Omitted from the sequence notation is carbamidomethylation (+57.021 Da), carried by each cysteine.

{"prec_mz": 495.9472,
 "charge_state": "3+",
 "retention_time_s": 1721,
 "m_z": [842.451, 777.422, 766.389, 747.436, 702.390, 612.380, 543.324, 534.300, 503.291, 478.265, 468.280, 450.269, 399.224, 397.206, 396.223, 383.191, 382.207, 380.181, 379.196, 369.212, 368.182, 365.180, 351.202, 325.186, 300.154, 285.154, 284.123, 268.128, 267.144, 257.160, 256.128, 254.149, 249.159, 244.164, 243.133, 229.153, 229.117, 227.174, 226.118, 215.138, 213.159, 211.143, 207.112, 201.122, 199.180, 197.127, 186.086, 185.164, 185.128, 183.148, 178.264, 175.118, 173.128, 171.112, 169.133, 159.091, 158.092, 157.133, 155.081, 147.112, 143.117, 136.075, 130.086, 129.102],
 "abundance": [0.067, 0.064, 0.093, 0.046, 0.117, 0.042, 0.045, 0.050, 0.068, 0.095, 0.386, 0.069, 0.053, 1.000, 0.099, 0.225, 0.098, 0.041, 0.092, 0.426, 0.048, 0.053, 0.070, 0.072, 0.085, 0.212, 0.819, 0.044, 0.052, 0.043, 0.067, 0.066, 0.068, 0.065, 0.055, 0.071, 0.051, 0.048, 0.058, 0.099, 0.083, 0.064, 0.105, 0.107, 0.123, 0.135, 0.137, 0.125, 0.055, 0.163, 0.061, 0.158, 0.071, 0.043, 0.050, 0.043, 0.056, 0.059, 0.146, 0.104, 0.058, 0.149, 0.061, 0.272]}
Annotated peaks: a2 157.133; y1-NH3 158.092; y1 175.118; b2 185.128; b7++ 379.196; y4 503.291
Best hit: LAGEKEELLSQIR
Reliability: 0.65
Other candidates: something unlisted (0.35)
Observed mass: 1484.820 Da

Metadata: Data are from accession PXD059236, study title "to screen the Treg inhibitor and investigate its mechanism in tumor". The sample material stems from Homo sapiens. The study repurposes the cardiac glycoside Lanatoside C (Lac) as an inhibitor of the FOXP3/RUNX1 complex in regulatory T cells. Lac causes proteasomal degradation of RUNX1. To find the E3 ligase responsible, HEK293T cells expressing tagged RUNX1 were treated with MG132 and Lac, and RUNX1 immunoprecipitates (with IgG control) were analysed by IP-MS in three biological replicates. Recorded for this sample: strain: HEK293T expressing RUNX1-Clu-Myc; genotype: overexpression of RUNX1-Clu-Myc; treatment: MG132 then Lanatoside C; dose: MG132 5 µM; time: MG132 1 h, then Lanatoside C 6 h. Proteins were digested with trypsin. Measured on Orbitrap Fusion Lumos (HCD).